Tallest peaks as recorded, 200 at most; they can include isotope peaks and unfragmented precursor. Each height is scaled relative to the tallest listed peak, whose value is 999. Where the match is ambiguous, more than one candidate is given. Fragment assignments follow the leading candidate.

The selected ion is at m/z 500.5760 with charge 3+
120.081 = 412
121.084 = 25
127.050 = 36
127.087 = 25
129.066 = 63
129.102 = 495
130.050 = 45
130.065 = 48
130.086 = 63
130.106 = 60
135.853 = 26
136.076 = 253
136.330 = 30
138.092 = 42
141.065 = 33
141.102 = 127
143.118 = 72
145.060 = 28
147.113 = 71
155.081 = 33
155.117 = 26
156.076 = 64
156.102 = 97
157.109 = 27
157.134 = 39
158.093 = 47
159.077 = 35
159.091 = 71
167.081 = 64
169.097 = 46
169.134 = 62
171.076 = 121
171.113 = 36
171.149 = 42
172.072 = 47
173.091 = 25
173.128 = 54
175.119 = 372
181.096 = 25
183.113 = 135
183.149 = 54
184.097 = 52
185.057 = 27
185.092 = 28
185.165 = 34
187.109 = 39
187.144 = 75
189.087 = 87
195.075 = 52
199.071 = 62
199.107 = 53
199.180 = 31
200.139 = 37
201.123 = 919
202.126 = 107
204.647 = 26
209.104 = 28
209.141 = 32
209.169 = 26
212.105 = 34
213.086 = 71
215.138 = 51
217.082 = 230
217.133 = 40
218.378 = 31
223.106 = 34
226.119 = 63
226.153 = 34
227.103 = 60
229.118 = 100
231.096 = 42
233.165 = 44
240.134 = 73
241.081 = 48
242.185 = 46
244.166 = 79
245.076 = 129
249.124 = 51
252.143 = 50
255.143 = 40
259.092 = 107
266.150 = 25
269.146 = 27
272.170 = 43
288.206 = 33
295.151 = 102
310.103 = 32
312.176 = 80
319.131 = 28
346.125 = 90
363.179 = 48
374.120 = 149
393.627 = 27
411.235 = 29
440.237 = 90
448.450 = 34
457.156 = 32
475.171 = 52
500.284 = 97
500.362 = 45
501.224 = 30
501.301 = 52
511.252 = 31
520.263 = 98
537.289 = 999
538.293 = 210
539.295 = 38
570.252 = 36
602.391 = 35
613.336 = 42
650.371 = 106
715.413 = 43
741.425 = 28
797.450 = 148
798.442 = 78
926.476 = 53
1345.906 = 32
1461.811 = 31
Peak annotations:
  175.12 y1
  312.18 y2
  440.24 y3
  537.29 y4
  269.15 y4++
  650.37 y5
  797.45 y6
  926.48 y7
  229.12 b2
  157.11 y1-H2O
  158.09 y1-NH3
  295.15 y2-NH3
  212.11 y3-NH3++
  520.26 y4-NH3
  201.12 a2
  187.14 int LT-CO
  189.09 int TD-CO
  199.07 int TD-H2O
  215.14 int LT
  217.08 int TD
  226.12 int PQ
  231.10 int EE-CO
  241.08 int EE-H2O
  245.08 int DE
  259.09 int EE
  346.13 int TDE
  363.18 int PQH
  374.12 int DEE
  120.08 imm. F
  121.08 imm. F isotope
  202.13 a2 isotope
  538.29 y4 isotope
  539.30 y4 2nd isotope
Peptide: DLTDEEFIPQHR
Confidence: 99%
Chemical formula: C65H98N18O23; Bond coverage: 8 of 11

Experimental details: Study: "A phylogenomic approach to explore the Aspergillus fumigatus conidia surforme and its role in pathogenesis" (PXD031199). The sample: material: conidial surface peptides (trypsin shaving); medium: potato dextrose agar. The proteins had been digested by trypsin. For these measurements the instrument was Q Exactive HF.